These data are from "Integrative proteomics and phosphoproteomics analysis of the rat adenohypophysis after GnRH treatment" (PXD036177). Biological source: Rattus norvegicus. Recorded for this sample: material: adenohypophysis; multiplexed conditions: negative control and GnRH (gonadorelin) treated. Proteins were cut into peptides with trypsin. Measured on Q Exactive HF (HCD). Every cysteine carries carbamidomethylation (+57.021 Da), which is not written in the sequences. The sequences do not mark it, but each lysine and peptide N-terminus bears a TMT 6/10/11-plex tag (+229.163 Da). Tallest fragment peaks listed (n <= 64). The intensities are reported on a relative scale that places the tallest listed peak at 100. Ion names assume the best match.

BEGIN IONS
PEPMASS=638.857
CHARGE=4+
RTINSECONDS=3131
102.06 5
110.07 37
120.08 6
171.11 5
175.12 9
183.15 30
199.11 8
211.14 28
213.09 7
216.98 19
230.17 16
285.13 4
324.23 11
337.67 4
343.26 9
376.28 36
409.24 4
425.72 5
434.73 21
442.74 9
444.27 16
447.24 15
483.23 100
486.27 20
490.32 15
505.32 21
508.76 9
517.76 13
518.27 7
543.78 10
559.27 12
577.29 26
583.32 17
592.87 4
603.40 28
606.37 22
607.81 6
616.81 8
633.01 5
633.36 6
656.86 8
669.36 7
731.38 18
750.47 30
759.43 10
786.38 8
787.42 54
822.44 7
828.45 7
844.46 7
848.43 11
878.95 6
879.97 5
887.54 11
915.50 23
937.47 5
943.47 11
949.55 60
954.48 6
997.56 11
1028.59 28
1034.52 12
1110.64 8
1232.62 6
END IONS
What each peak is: 376.28 y1 +K, 505.32 y2 +E, 606.37 y3 +T, 822.44 y5 +SE, 937.47 y6 +D, 1034.52 y7 +P, 517.76 y7++, 1232.62 y9 +PT, 616.81 y9++, 577.29 b3 +MES, 787.42 b5 +PI, 997.56 b7 +PI, 1110.64 b8 +L, 508.76 y7-H2O++, 607.81 y9-H2O++, 559.27 b3-H2O, 759.43 a5, 324.23 internal IPI, 409.24 internal PLPT, 102.06 imm(E), 230.17 intact tag
Interpretation: MESPIPILPLPTPDSETEK
P(correct): 99%
Chemical formula: C109[13C]8H192N22[15N]2O36S
Calculated mass: 2551.3861 Da
Matched intensity: 30%
Bond coverage: 11 of 18
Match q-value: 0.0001
Probable second peptide in the scan: DALSDLALHFLNK [z=3] - 490.32 y2, 603.40 y3, 731.38 b5, 750.47 y4, 844.46 b6, 915.50 b7, 1028.59 b8